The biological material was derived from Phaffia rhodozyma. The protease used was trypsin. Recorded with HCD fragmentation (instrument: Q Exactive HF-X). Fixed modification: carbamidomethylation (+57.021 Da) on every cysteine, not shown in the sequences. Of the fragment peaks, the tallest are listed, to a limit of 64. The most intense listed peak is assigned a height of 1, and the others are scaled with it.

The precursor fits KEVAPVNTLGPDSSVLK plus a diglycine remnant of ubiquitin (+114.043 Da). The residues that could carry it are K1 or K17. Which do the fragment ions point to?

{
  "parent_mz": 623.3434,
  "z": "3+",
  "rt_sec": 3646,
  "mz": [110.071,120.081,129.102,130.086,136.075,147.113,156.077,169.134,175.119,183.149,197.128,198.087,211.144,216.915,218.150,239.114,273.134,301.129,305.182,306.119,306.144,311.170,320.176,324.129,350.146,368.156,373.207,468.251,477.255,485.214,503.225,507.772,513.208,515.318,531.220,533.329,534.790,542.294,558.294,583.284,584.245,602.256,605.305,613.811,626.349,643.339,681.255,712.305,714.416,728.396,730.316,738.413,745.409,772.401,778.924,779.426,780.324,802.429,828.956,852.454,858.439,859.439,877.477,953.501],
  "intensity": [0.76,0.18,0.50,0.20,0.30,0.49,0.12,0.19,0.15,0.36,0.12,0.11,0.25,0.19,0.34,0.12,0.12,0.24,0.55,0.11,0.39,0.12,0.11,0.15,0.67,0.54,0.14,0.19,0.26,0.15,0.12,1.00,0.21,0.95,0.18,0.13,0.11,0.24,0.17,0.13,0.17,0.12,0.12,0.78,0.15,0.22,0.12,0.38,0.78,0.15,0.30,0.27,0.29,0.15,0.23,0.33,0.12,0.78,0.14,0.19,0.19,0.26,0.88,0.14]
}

K[+114.0429]EVAPVNTLGPDSSVLK, modified at K1. What is seen for y(1) at 147.113, y(7) at 745.409 and y(8) at 802.429 fits K1 and does not fit K17.

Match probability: 99%
Fragment matches: [(129.102, "y(1)-18"), (130.086, "y(1)-17"), (147.113, "y(1)"), (311.170, "b(5)-18^2+"), (320.176, "b(5)^2+"), (373.207, "y(7)^2+"), (468.251, "b(8)-18^2+"), (477.255, "b(8)^2+"), (515.318, "y(5)-18"), (533.329, "y(5)"), (542.294, "b(4)"), (738.413, "b(6)"), (745.409, "y(7)"), (802.429, "y(8)"), (852.454, "b(7)"), (953.501, "b(8)")]